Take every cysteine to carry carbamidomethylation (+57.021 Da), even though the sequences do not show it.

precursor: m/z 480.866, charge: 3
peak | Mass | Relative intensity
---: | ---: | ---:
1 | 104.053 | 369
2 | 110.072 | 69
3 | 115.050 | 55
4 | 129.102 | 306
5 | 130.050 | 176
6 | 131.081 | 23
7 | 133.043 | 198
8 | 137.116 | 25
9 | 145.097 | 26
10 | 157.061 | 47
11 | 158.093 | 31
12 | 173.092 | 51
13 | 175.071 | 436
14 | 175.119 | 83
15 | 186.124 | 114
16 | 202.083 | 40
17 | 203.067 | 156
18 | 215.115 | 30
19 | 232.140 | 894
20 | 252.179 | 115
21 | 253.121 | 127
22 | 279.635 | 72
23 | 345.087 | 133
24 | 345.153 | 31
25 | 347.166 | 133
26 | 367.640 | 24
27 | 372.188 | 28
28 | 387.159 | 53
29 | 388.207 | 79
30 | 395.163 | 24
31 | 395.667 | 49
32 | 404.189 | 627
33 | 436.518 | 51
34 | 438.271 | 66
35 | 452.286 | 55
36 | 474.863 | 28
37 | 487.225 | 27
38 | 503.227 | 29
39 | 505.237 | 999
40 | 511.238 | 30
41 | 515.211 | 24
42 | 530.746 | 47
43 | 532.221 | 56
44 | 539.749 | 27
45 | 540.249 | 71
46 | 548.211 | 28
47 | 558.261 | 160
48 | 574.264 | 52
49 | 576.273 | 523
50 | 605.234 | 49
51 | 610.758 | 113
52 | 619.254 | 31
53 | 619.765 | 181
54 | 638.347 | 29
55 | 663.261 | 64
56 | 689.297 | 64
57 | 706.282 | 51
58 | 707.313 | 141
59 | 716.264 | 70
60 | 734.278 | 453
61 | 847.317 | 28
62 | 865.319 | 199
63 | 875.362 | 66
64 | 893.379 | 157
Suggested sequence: DSCGKGEMATGN(+0.98)GR
Confidence: 99%
Modified residues: deamidation on N12
Calculated mass: 1439.5769 Da
Backbone bonds with an ion: 12 of 13
From protein: Prefoldin subunit 3 (VBP1, P61758)
Stretches of unproven order: D1-S2
Peak identities:
| m/z | ion |
|---|---|
| 104.053 | M immonium |
| 133.043 | C(cam) immonium |
| 145.097 | internal AT-CO |
| 158.093 | y1-NH3 |
| 173.092 | internal AT |
| 175.071 | a2 |
| 175.119 | y1 |
| 186.124 | internal GK |
| 203.067 | b2 |
| 215.115 | y2-NH3 |
| 232.140 | y2 |
| 253.121 | y5++ |
| 279.635 | y6-H2O++ |
| 345.087 | b3-H2O |
| 345.153 | y7-H2O++ |
| 347.166 | y3 |
| 367.640 | b7++ |
| 372.188 | internal GKGE |
| 387.159 | y4-NH3 |
| 404.189 | y4 |
| 474.863 | prec-H2O+++ |
| 487.225 | y5-H2O |
| 505.237 | y5 |
| 511.238 | y10++ |
| 530.746 | y11-H2O++ |
| 539.749 | y11++ |
| 548.211 | b5 |
| 558.261 | y6-H2O |
| 576.273 | y6 |
| 605.234 | b6 |
| 610.758 | y12-H2O++ |
| 619.765 | y12++ |
| 689.297 | y7-H2O |
| 706.282 | a7 |
| 707.313 | y7 |
| 716.264 | b7-H2O |
| 734.278 | b7 |
| 847.317 | b8-H2O |
| 865.319 | b8 |
| 875.362 | y9-H2O |
| 893.379 | y9 |

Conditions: Source organism: Homo sapiens. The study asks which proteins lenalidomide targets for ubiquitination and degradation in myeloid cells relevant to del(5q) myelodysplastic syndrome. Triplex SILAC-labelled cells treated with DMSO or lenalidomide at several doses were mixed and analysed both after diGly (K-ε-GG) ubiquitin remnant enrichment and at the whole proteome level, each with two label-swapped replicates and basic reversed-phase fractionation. Conditions of this sample: extract: whole proteome; method: triplex SILAC (light/medium/heavy), basic reversed-phase fractionation, Q Exactive; silac mix: light DMSO, medium lenalidomide 1 uM, heavy lenalidomide 10 uM; fraction: 01. Proteolysis was carried out with trypsin. Fragmentation | HCD.